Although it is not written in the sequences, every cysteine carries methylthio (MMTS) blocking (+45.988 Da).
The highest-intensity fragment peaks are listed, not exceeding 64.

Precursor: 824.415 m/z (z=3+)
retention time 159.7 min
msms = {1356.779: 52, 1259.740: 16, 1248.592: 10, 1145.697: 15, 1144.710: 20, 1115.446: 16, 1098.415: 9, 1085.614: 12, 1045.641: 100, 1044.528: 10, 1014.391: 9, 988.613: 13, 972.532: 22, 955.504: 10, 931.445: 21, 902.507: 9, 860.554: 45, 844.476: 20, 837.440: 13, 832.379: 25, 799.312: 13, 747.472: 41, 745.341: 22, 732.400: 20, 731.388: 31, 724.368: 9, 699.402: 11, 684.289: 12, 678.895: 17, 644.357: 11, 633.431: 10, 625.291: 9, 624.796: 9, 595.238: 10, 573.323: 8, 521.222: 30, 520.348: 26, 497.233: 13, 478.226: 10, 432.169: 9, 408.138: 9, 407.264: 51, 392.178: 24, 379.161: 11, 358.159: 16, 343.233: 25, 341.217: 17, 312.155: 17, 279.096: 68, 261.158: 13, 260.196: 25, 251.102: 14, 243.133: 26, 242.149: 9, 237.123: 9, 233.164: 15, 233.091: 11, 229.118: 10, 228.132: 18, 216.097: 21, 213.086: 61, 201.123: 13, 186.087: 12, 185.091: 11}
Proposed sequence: YDIEYDTNTPDVGQLNLLFIK
Chance of being right: 0.99
Other candidates: none
Theoretical neutral mass: 2470.2268 Da | Intensity explained: 71% | Cleavages seen: 17 of 20 | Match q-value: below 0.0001 | Protein: U1 SNP1-associating protein 1 (USA1, Q03714) | Protein positions: 652-672
Fragment matches: 260.196 is y2 | 407.264 is y3 | 520.348 is y4 | 633.431 is y5 | 747.472 is y6 | 860.554 is y7 | 988.613 is y8 | 1045.641 is y9 | 1144.710 is y10 | 1259.740 is y11 | 1356.779 is y12 | 678.895 is y12^2+ | 279.096 is b2 | 392.178 is b3 | 521.222 is b4 | 684.289 is b5 | 799.312 is b6 | 1014.391 is b8 | 1115.446 is b9 | 1098.415 is b9-NH3 | 251.102 is a2 | 185.091 is internal-PD-CO | 186.087 is internal-GQ | 201.123 is internal-DI-CO | 213.086 is internal-PD | 216.097 is internal-TN | 228.132 is internal-LN | 229.118 is internal-DI | 233.164 is internal-LF-CO | 242.149 is internal-QL | 243.133 is internal-IE | 261.158 is internal-LF | 312.155 is internal-PDV | 341.217 is internal-LNL | 358.159 is internal-DIE | 408.138 is internal-EYD | 432.169 is internal-DTNT | 497.233 is internal-PDVGQ

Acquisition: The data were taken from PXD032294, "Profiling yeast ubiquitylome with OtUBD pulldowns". Species of origin: Saccharomyces cerevisiae. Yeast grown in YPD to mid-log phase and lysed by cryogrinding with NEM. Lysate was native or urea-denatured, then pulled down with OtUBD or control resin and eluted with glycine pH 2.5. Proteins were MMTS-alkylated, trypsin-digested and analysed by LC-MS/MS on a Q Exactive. Sample details: material: whole cell lysate, affinity pulldown eluate; medium: YPD; time: mid-exponential phase. Digestion of the proteins employed trypsin. Data were collected on Q Exactive.